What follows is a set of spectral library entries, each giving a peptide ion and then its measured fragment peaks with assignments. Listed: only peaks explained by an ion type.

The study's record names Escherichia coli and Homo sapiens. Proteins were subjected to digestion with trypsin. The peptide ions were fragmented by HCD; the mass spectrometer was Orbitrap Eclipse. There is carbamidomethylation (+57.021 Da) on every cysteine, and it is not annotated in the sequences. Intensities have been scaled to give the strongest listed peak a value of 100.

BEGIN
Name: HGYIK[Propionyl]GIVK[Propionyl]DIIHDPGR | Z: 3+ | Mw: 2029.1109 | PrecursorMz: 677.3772
110.071 (21%) <imm H>
175.119 (19%) <y1>
195.088 (16%) <b2>
253.094 (5%) <int(HD)>
291.144 (12%) <y5++>
300.156 (11%) <int(K[Propionyl]D)>
329.193 (100%) <y3>
340.141 (5%) <b3-H2O>
358.152 (10%) <b3>
399.225 (8%) <int(VK[Propionyl]D)>
444.220 (9%) <y4>
471.235 (7%) <b4>
518.294 (5%) <int(GYIK[Propionyl])>
553.801 (5%) <y9++>
581.279 (22%) <y5>
655.358 (15%) <b5>
671.375 (5%) <precursor-H2O+++>
671.709 (6%) <precursor-NH3+++>
688.392 (7%) <y12++>
694.364 (17%) <y6>
712.378 (14%) <b6>
780.450 (7%) <y13++>
807.448 (8%) <y7>
825.461 (19%) <b7>
851.470 (20%) <b14++>
918.524 (4%) <y15++>
922.474 (19%) <y8>
924.530 (18%) <b8>
947.033 (7%) <y16++>
1106.593 (14%) <y9>
1205.661 (9%) <y10>
1223.677 (17%) <b10>
1336.757 (7%) <b11>
1375.767 (7%) <y12>
1449.843 (6%) <b12>
END
Estimated probability: 90%

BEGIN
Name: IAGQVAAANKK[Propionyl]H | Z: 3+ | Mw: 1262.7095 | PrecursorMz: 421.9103
101.071 (44%) <imm Q>
110.071 (31%) <imm H>
156.077 (47%) <y1>
157.134 (100%) <a2>
185.128 (32%) <b2>
257.125 (85%) <int(AGQ)>
285.156 (26%) <int(GQV)>
322.188 (17%) <y2-H2O>
340.198 (45%) <y2>
356.193 (19%) <int(AGQV)>
362.709 (17%) <y6++>
398.228 (22%) <y7++>
447.762 (17%) <y8++>
468.293 (18%) <y3>
498.303 (21%) <int(ANKK[Propionyl])>
540.302 (16%) <y10++>
582.336 (25%) <y4>
653.372 (39%) <y5>
724.409 (58%) <y6>
795.446 (84%) <y7>
894.514 (30%) <y8>
END
Estimated probability: 90%

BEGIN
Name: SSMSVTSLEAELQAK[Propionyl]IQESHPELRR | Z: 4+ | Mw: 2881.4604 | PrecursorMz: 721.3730
110.071 (17%) <imm H>
147.076 (17%) <a2>
175.071 (16%) <b2>
175.118 (34%) <y1>
288.101 (16%) <b3-H2O>
375.133 (18%) <b4-H2O>
576.299 (22%) <y9++>
632.841 (31%) <y10++>
724.903 (49%) <y11++>
760.420 (95%) <y12++>
815.939 (30%) <y13-NH3++>
824.450 (100%) <y13++>
880.991 (77%) <y14++>
945.512 (54%) <y15++>
981.031 (91%) <y16++>
1037.046 (15%) <y17-NH3++>
1045.553 (76%) <y17++>
1102.094 (25%) <y18++>
1145.609 (34%) <y19++>
1196.134 (24%) <y20++>
END
Estimated probability: 90%

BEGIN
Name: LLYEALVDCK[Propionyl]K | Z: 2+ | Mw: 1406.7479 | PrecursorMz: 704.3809
129.102 (45%) <y1-H2O>
136.075 (100%) <imm Y>
147.112 (24%) <y1>
199.180 (63%) <a2>
227.175 (40%) <b2>
331.234 (21%) <y2>
353.182 (15%) <y5++>
364.150 (21%) <int(YEA)>
491.265 (26%) <y3>
606.292 (44%) <y4>
818.444 (43%) <y6>
889.480 (58%) <y7>
1018.524 (28%) <y8>
1181.587 (46%) <y9>
END
Estimated probability: 90%